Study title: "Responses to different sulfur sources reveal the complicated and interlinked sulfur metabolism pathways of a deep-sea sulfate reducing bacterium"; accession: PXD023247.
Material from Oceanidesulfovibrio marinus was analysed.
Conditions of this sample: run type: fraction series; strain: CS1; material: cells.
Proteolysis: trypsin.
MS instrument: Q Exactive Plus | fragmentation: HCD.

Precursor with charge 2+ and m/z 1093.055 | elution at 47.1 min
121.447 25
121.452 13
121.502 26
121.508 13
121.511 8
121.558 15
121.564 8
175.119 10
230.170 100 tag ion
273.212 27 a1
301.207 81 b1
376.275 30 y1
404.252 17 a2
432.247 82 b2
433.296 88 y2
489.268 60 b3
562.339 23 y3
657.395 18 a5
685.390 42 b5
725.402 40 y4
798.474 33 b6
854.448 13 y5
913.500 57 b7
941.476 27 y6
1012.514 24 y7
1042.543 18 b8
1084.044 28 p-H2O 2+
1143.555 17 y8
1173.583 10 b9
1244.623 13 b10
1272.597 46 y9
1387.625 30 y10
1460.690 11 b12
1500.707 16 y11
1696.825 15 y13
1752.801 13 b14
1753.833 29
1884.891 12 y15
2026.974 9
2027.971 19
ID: (+229.16)-AMGPVIDEMASEYEGK(+229.16)
Posterior probability: 99%
Share of listed intensity explained: 85%
Bonds covered: 14 of 15
Protein: Thioredoxin (trxA, A0A6P1ZII2)
Order not fixed by the main ion series: P4-V5